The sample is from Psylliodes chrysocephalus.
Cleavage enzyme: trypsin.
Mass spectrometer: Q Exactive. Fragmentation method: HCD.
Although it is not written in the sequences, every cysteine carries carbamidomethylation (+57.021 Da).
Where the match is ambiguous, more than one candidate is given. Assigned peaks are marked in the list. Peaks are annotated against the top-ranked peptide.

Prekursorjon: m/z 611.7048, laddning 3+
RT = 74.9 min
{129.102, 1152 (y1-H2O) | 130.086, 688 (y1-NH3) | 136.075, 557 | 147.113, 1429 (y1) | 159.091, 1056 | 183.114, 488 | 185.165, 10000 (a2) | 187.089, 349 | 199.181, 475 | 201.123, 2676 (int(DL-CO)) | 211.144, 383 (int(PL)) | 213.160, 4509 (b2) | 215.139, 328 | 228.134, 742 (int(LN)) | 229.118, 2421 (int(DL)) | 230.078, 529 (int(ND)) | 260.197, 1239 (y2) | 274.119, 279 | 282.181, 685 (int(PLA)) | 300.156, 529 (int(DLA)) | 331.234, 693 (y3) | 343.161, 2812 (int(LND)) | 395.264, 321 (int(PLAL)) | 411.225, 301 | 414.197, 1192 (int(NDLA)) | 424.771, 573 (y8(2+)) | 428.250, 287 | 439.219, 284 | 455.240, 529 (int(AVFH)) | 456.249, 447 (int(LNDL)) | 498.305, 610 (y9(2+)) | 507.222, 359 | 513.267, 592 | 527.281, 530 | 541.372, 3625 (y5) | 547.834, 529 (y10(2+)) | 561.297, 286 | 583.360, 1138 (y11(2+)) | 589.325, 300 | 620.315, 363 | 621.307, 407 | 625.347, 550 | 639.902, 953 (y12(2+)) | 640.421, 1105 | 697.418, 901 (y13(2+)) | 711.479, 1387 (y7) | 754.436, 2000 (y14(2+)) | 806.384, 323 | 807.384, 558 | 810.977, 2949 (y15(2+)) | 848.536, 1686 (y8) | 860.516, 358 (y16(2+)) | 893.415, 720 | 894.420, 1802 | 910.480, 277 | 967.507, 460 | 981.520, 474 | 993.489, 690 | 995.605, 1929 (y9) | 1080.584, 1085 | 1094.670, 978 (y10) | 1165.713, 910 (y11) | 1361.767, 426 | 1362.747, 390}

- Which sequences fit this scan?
  LVLNDLAVFHAVPLALK, confident, 99%

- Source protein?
  CHK kinase-like domain-containing protein (PSYICH_LOCUS6774, A0A9P0GAV4), residues 157 to 173.

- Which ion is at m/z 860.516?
  m/z 860.516 is identified as y16(2+), representing the last 16 residues (VLNDLAVFHAVPLALK), charge 2+.

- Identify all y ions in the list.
  y1, y2, y3, y5, y7, y8, y9, y10, y11, y12, y13, y14, y15 and y16.